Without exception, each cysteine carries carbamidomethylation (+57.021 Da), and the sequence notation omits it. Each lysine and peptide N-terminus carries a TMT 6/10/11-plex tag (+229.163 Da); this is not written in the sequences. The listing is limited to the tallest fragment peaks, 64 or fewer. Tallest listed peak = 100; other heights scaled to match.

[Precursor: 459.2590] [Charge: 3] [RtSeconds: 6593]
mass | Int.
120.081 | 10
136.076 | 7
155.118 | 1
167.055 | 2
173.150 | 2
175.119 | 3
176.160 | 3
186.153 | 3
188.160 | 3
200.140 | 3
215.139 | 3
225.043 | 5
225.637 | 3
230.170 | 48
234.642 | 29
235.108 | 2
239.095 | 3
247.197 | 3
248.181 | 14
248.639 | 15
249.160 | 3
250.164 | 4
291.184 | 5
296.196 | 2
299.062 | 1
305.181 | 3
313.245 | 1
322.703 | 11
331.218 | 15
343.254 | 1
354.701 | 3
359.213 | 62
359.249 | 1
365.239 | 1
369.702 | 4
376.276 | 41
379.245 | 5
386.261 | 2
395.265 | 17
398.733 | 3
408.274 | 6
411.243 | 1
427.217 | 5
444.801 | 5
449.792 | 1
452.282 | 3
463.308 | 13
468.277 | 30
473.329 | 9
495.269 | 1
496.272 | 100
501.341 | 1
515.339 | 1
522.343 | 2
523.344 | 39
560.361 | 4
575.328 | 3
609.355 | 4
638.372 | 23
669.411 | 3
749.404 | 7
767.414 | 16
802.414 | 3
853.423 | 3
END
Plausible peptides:
1) EHIEDFK, 99%
PTMs: only the fixed ones | Calculated monoisotopic mass: 1374.7549 Da | Intensity explained: 68% | Bonds covered: 6 of 6 | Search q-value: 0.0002
Annotated peaks:
Imm-F: 120.081
cleaved tag: 230.170
b2++: 248.639
b3++: 305.181
a1: 331.218
b1: 359.213
y1-NH3: 359.249
b4++: 369.702
y1: 376.276
b5++: 427.217
a2: 468.277
b2: 496.272
y2: 523.344
b3: 609.355
y3: 638.372
y4-H2O: 749.404
y4: 767.414
b5: 853.423

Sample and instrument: Derived from Homo sapiens. The sample: material: lung tissue; clinical group: never-smoker lung adenocarcinoma without EGFR or ALK alteration; extract: tryptic peptides, high-pH reversed-phase fraction, global proteome; fraction: 24. The sample was digested using trypsin. The instrument was Q Exactive, and the fragmentation method was HCD.